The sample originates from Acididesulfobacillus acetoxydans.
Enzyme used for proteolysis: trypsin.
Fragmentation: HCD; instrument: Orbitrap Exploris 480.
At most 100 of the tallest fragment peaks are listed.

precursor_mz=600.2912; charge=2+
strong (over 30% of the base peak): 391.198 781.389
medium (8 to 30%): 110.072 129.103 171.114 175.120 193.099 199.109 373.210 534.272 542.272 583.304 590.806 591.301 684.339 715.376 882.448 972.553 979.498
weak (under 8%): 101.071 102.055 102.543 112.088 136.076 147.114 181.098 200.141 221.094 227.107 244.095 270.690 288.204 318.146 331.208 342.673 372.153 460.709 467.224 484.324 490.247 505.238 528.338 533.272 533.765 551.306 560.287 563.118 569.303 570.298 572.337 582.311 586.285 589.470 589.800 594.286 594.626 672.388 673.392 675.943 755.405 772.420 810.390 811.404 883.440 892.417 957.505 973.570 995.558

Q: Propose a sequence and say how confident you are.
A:
* GYPTPPGPEER: 99%

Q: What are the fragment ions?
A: 102.055 [immonium E], 112.088 [immonium R-NH3], 136.076 [immonium Y], 171.114 [PT-CO internal], 175.120 [y1], 181.098 [PT-H2O internal], 193.099 [a2], 199.109 [PT internal], 221.094 [b2], 227.107 [PE internal], 318.146 [b3], 342.673 [y6²⁺], 391.198 [y7²⁺], 490.247 [y9²⁺], 684.339 [y6], 781.389 [y7], 882.448 [y8], 979.498 [y9]

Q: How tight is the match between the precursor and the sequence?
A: The error is +5.0 ppm relative to the theoretical m/z of 600.2882.

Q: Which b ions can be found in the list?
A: b2 and b3.

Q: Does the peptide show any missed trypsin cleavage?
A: None.